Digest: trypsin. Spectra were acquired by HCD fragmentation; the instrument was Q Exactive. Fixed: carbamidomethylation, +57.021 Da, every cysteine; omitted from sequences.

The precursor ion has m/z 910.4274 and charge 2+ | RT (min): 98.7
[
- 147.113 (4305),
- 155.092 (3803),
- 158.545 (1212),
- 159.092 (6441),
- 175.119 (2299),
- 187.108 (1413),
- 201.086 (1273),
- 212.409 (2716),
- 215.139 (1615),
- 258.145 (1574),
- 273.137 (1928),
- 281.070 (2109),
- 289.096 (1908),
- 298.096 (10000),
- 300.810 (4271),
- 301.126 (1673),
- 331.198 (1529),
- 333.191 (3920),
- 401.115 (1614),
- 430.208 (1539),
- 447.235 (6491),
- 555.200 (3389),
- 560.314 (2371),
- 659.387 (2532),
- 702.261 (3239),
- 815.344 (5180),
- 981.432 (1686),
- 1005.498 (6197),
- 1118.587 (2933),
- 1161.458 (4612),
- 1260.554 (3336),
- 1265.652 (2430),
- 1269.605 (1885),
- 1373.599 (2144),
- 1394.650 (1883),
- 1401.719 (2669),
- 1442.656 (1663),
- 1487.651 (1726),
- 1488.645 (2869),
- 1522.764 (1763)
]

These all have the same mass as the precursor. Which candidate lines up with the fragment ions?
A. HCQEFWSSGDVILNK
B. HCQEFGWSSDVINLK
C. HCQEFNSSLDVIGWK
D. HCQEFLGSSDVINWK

Answer: D

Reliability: confident
Ion assignments: 147.113 y1, 159.092 W immonium, 258.145 int LGS, 273.137 int NW-28, 289.096 int CQ, 298.096 b2, 301.126 int NW, 333.191 y2, 430.208 y3-17, 447.235 y3, 555.200 b4, 560.314 y4, 659.387 y5, 702.261 b5, 815.344 b6, 1005.498 y9, 1118.587 y10, 1161.458 b10, 1260.554 b11, 1265.652 y11, 1373.599 b12, 1487.651 b13, 1488.645 b13 13C, 1522.764 y13